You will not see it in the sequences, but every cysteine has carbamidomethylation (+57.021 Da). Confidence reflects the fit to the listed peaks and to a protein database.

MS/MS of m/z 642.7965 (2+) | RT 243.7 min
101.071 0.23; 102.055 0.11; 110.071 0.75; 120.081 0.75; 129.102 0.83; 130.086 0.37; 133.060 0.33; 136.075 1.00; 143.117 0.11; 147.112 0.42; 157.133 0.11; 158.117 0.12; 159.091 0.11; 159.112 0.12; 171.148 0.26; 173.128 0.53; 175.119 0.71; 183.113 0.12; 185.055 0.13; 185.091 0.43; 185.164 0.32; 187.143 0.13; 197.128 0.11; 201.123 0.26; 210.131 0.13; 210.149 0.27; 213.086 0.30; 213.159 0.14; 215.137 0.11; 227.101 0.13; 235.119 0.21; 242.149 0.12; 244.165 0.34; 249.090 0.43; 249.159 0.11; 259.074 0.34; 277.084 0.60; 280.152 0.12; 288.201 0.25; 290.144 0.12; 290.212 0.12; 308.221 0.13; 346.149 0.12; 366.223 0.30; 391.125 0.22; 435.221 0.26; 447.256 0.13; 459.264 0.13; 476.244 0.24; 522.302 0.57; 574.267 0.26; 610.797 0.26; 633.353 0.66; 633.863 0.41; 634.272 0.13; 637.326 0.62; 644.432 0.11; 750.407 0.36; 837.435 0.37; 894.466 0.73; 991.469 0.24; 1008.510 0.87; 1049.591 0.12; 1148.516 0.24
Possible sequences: {"M(+15.99)ENGSLDSFLR": "confident"}
Modifications: oxidation on M1
Elemental formula: C53H85N15O20S
Precursor error: -2.5 ppm
Backbone bonds with an ion: 8 of 10
Measured neutral mass: 1283.578 Da
Assignments:
102.055 → immonium E
120.081 → immonium F
175.119 → y1
213.086 → b2-CH4SO
249.090 → a2
259.074 → b2-H2O
277.084 → b2
288.201 → y2
391.125 → b3
522.302 → y4
610.797 → prec-CH4SO^2+
634.272 → prec-NH3^2+
637.326 → y5
750.407 → y6
837.435 → y7
894.466 → y8
991.469 → y9-NH3
1008.510 → y9

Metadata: Sample origin: Homo sapiens. Sample details: extract: multidrug inhibitor bead kinase enrichment; method: 2 m monolithic silica-C18 column, Q Exactive. Fragmentation method: HCD.